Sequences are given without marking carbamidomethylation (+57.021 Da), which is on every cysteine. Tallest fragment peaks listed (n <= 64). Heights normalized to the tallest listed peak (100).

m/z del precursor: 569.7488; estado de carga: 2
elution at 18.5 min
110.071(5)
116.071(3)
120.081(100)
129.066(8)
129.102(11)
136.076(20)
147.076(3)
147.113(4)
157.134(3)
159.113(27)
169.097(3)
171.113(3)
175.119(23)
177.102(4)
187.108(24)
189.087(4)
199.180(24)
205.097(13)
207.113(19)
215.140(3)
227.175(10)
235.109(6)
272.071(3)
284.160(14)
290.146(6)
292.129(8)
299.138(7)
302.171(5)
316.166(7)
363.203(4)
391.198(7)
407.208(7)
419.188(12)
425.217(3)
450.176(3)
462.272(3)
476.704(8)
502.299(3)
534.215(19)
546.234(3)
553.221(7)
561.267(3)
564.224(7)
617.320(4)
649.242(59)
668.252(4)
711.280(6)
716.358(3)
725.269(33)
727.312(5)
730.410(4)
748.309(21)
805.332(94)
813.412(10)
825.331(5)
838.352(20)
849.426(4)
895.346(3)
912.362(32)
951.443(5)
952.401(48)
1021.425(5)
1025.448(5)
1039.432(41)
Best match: VSFGVDDEDR
Est. probability: 90%
Other contenders: none
Molecular formula: C47H71N13O20; Calculated mass: 1137.4938 Da; Mass error: -9.5 ppm; Share of listed intensity explained: 64%; Bond coverage: 9 of 9; Order taken from the database: none
Annotated peaks: 120.081 imm(F), 159.113 a2, 169.097 b2-H2O, 175.119 y1, 177.102 internal-FG-CO, 187.108 b2, 205.097 internal-FG, 207.113 internal-SF-CO, 235.109 internal-SF, 290.146 y2, 292.129 internal-SFG, 316.166 b3-H2O, 363.203 a4, 391.198 b4, 419.188 y3, 476.704 y8++, 534.215 y4, 649.242 y5, 748.309 y6, 805.332 y7, 952.401 y8, 1021.425 y9-H2O, 1039.432 y9

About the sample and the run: Source organism: Scophthalmus maximus. enzyme=trypsin. The spectra come from Q Exactive HF, and fragmentation was by HCD.